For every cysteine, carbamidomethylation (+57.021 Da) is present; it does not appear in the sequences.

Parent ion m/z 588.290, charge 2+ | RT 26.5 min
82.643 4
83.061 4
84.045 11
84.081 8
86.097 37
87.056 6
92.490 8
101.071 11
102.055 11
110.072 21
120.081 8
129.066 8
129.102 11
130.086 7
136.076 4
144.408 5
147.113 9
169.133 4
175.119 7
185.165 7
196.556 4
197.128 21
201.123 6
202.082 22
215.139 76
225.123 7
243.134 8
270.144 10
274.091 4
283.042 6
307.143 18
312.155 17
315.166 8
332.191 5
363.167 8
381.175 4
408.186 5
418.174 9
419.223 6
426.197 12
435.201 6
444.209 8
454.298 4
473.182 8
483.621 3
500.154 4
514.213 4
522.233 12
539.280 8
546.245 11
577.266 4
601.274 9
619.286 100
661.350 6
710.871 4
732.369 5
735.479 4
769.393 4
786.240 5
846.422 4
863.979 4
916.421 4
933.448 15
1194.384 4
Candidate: EISNIPSQCK (very high)
Mods: only the fixed ones; Formula: C48H82N14O18S; Calculated monoisotopic mass: 1174.5652 Da; Protein match: Translation initiation factor eIF2B subunit delta (EIF2B4, A0A671V5J2); Residues: 309-318; Taxon: Sparus aurata
Ions assigned: 84.045 = immonium E-H2O, 84.081 = immonium K-NH3, 86.097 = immonium L/I, 87.056 = immonium N, 101.071 = immonium Q, 102.055 = a1, 129.102 = y1-H2O, 130.086 = y1-NH3, 147.113 = y1, 201.123 = IS internal, 202.082 = SN internal, 215.139 = a2, 225.123 = b2-H2O, 243.134 = b2, 307.143 = y2, 312.155 = b3-H2O, 315.166 = ISN internal, 418.174 = y3-NH3, 426.197 = b4-H2O, 435.201 = y3, 444.209 = b4, 473.182 = PSQC internal, 522.233 = y4, 539.280 = b5-H2O, 601.274 = y5-H2O, 619.286 = y5, 732.369 = y6, 916.421 = y8-NH3, 933.448 = y8

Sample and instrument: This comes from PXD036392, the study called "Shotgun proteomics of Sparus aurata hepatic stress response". Species sampled: Sparus aurata. Conditions of this sample: material: liver; trial: net handling; time: 45 days. Protein cleavage by trypsin. MS used: Q Exactive.